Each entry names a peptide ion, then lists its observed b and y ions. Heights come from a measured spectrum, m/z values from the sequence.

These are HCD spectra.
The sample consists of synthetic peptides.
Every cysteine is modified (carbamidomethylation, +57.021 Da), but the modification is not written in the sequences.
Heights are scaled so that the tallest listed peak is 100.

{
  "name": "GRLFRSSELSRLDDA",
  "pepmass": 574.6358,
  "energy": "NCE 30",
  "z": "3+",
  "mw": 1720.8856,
  "peak_list": [[205.082,37.49,"y2"],[214.130,18.75,"b2"],[315.695,50.00,"b5++"],[359.211,12.50,"b6++"],[402.727,12.50,"b7++"],[467.249,62.47,"b8++"],[474.282,37.49,"b4"],[523.791,18.75,"b9++"],[567.307,25.00,"b10++"],[676.326,50.00,"y6"],[698.347,25.00,"y12++"],[754.889,100.00,"y13++"],[789.410,56.25,"y7"],[918.453,18.75,"y8"],[1092.517,18.75,"y10"]]
}

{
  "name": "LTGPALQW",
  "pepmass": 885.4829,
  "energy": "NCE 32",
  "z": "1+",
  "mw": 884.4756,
  "peak_list": [[205.097,8.00,"y1"],[215.139,6.00,"b2"],[272.160,7.00,"b3"],[333.156,52.98,"y2"],[369.213,4.00,"b4"],[440.250,100.00,"b5"],[446.240,16.00,"y3"],[553.334,54.00,"b6"],[614.330,38.99,"y5"],[671.351,42.99,"y6"],[681.393,36.01,"b7"],[772.399,6.00,"y7"]]
}

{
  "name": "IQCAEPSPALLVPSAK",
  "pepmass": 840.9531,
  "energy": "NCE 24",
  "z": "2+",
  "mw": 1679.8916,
  "peak_list": [[147.113,1.00,"y1"],[242.150,18.99,"b2"],[305.182,1.00,"y3"],[402.181,13.00,"b3"],[402.235,39.99,"y4"],[473.218,7.00,"b4"],[501.303,7.00,"y5"],[602.260,26.00,"b5"],[614.387,3.00,"y6"],[720.382,9.00,"y14++"],[784.411,6.00,"y15++"],[786.345,2.00,"b7"],[895.561,7.00,"y9"],[982.593,2.00,"y10"],[1067.519,1.00,"b10"],[1079.646,100.00,"y11"],[1180.603,4.00,"b11"],[1208.688,18.01,"y12"],[1279.726,18.01,"y13"],[1439.756,27.00,"y14"]]
}

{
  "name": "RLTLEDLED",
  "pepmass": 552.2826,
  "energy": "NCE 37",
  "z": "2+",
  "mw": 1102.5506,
  "peak_list": [[134.045,11.00,"y1"],[263.087,2.00,"y2"],[371.240,3.00,"b3"],[484.324,8.00,"b4"],[613.367,9.00,"b5"],[728.394,100.00,"b6"],[841.478,18.99,"b7"],[970.520,5.00,"b8"]]
}

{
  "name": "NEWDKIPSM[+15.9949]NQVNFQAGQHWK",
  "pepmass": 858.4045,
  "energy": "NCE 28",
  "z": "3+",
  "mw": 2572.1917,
  "peak_list": [[147.113,15.78,"y1"],[244.093,57.91,"b2"],[333.192,21.06,"y2"],[430.172,15.78,"b3"],[470.251,15.78,"y3"],[545.199,21.06,"b4"],[558.273,15.78,"y9++"],[616.274,15.78,"b10++"],[655.331,31.57,"y5"],[673.294,26.32,"b5"],[680.304,21.06,"b11++"],[726.368,36.84,"y6"],[729.838,15.78,"b12++"],[786.378,100.00,"b6"],[854.427,26.32,"y7"],[860.393,5.26,"b14++"],[883.431,5.26,"b7"],[894.418,94.73,"y15++"],[950.960,15.78,"y16++"],[1001.495,31.57,"y8"],[1015.007,5.26,"y17++"],[1072.521,15.78,"y18++"],[1115.538,84.23,"y9"],[1165.560,15.78,"y19++"],[1214.607,26.32,"y10"]]
}